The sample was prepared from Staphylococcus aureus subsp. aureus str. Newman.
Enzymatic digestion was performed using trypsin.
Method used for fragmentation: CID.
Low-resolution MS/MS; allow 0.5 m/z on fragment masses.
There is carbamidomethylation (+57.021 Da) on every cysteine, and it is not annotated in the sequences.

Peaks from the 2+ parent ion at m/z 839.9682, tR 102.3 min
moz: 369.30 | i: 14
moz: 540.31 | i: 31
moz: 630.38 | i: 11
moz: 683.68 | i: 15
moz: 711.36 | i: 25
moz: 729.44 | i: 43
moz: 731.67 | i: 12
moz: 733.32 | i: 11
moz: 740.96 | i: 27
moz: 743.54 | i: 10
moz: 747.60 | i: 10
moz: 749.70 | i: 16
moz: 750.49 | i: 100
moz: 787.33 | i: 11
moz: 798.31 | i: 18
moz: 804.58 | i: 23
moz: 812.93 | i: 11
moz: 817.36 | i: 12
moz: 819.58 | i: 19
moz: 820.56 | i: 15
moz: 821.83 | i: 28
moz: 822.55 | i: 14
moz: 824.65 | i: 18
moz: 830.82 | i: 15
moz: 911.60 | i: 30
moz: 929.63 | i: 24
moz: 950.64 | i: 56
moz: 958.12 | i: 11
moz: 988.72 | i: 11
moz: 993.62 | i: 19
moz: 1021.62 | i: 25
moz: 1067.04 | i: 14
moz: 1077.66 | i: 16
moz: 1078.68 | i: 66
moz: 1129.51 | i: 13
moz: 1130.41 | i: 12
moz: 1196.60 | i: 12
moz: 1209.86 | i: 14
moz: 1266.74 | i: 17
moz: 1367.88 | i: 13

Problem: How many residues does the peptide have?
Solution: 17 amino acid residues.

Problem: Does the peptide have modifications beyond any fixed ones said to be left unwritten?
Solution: Yep: a heavy SILAC label on K17.

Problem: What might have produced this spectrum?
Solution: {"VVITGMGALSPIGNDVK[Label:13C(6)15N(2)]": "firm, 99%"}

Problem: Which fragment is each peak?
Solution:
369.30  y3+
540.31  y5+
630.38  a7+
711.36  b8-H2O+
729.44  b8+
740.96  y15++
750.49  y7+
819.58  y8-H2O+
911.60  b10-H2O+
929.63  b10+
950.64  y9+
1021.62  y10+
1078.68  y11+
1196.60  b13+
1209.86  y12+
1266.74  y13+
1367.88  y14+